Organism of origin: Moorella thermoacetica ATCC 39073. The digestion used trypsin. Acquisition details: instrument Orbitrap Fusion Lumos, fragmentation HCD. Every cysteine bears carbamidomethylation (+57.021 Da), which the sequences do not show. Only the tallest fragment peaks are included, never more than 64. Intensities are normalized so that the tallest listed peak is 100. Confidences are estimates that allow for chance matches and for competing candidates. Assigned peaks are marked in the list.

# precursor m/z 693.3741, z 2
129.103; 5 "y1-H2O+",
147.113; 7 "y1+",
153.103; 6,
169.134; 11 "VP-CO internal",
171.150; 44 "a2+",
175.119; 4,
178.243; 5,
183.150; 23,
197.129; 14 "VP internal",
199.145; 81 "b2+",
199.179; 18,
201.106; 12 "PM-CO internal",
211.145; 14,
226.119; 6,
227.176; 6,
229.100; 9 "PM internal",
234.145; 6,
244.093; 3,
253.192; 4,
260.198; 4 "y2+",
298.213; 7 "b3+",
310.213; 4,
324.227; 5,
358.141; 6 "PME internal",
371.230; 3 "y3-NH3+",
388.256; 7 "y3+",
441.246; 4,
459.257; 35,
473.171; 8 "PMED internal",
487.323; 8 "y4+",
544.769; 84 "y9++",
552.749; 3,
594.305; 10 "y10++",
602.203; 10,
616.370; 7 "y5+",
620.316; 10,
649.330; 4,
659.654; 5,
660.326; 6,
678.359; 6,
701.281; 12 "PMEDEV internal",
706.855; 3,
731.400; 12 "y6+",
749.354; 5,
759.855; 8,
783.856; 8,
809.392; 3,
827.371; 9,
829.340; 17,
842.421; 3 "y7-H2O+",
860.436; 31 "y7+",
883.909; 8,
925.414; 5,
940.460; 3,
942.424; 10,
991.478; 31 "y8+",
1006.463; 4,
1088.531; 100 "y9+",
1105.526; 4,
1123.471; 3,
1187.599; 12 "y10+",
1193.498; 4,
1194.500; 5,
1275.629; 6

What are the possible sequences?
VVVPMEDEVQIK - almost certain, 99%
Looks chimeric with: LLNALAAHGLVEQEPYQGR, 3+, precursor 693.71. Ions: y1+ 175.119, b2+ 227.176, y5+ 620.316, y6+ 749.354, y8+ 1006.463, y9+ 1105.526, y11+ 1275.629